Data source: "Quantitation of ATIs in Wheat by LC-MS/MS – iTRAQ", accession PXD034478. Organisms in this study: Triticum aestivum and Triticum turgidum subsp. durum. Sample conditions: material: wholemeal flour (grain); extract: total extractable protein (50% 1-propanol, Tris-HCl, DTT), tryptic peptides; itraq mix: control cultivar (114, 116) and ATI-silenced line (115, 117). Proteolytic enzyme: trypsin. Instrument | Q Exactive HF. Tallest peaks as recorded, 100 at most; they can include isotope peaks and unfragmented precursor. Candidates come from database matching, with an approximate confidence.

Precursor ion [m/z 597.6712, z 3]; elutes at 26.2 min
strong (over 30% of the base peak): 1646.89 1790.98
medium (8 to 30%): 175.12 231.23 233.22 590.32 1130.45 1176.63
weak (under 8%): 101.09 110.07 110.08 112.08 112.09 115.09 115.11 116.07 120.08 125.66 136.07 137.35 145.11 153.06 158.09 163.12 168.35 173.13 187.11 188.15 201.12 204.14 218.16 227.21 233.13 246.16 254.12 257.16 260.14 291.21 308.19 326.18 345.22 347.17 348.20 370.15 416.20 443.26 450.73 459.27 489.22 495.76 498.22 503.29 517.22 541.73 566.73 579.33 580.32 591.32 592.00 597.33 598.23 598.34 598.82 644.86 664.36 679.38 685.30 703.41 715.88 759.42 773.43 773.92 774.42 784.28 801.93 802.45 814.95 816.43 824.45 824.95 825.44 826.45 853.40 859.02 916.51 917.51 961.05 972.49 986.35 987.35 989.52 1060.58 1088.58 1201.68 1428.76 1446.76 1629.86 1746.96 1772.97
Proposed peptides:
#1 (+144.10)-TVNRPYGGVLSGTAVR - secure
Theoretical neutral mass: 1789.9921 Da | Precursor error: -0.2 ppm | Explained intensity: 53% | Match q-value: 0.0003 | Precursor neutral mass: 1789.992 Da | Order taken from the database: P5-Y6, G12-T13
Assignments: imm R-NH3 = 112.09; tag reporter = 115.11; imm Y = 136.07; tag ion = 145.11; y1-NH3+ = 158.09; y1+ = 175.12; a1+ = 218.16; b1+ = 246.16; y2-NH3+ = 257.16; b4++ = 308.19; b2+ = 345.22; b5-NH3++ = 348.20; b3+ = 459.27; y5+ = 503.29; y6+ = 590.32; y6+ iso1 = 591.32; prec-NH3+++ = 592.00; b11++ = 644.86; b12-H2O++ = 664.36; y7+ = 703.41; b14++ = 759.42; y15++ = 773.43; y10+ = 916.51; y10+ iso1 = 917.51; b8-NH3+ = 972.49; b8+ = 989.52; b9+ = 1088.58; y12+ = 1176.63; b10+ = 1201.68; b13-H2O+ = 1428.76; b13+ = 1446.76; prec+ = 1790.98